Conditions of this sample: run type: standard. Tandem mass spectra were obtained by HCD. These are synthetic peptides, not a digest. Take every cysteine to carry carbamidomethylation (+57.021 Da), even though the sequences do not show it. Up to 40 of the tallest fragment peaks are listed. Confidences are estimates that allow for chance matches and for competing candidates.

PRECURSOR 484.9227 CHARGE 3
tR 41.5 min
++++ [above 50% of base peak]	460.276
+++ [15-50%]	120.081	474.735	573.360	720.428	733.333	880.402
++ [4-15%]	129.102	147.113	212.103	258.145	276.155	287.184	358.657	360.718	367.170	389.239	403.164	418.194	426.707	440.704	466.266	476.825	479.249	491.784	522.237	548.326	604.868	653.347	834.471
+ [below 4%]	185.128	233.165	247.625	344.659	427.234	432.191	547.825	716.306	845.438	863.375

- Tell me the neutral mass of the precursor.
  1451.746 Da; that is (m/z − 1.00728) times 3.

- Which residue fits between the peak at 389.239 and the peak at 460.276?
  A difference of 71.037 is observed; it matches alanine (A), residue mass 71.037.

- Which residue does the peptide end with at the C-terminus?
  That is lysine (K).

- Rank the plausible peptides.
  FKDMPNFIALEK - 0.99

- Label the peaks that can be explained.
  460.276 (y4) | 573.360 (y5) | 120.081 (immonium F) | 733.333 (b6) | 720.428 (y6) | 880.402 (b7) | 522.237 (b4) | 389.239 (y3) | 440.704 (b7^2) | 466.266 (y8^2) | 129.102 (y1-H2O) | 276.155 (y2) | 367.170 (b6^2) | 147.113 (y1) | 653.347 (y11^2) | 358.657 (b6-NH3^2) | 287.184 (y5^2) | 834.471 (y7) | 258.145 (y2-H2O) | 360.718 (y6^2) | 479.249 (p-NH3^3) | 212.103 (internal PN) | 185.128 (internal IA) | 863.375 (b7-NH3) | 716.306 (b6-NH3) | 432.191 (b7-NH3^2)